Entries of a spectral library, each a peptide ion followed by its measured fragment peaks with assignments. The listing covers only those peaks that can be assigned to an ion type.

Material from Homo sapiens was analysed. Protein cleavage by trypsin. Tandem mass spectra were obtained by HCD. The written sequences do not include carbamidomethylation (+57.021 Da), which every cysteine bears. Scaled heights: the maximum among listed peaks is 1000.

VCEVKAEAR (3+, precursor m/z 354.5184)
133.0417  172 Imm-C(cam)
158.0920  57 y1-NH3
175.1187  385 y1
228.1703  48 internal VK
229.1289  78 y2-NH3
232.1093  45 a2
246.1556  649 y2
260.1061  77 b2
262.0851  472 internal CE-CO
272.0697  52 internal CE-H2O
279.1551  112 y5-NH3^2
287.6687  188 y5^2
290.0800  634 internal CE
337.2020  100 y6^2
375.1976  245 y3
389.1482  194 b3
392.7184  283 y7-H2O^2
401.7229  43 y7^2
446.2345  1000 y4
472.7328  97 y8-H2O^2
473.2253  112 y8-NH3^2
481.7384  436 y8^2
557.3042  85 y5-NH3
574.3321  811 y5
673.3974  647 y6
802.4405  96 y7
Match probability: 0.99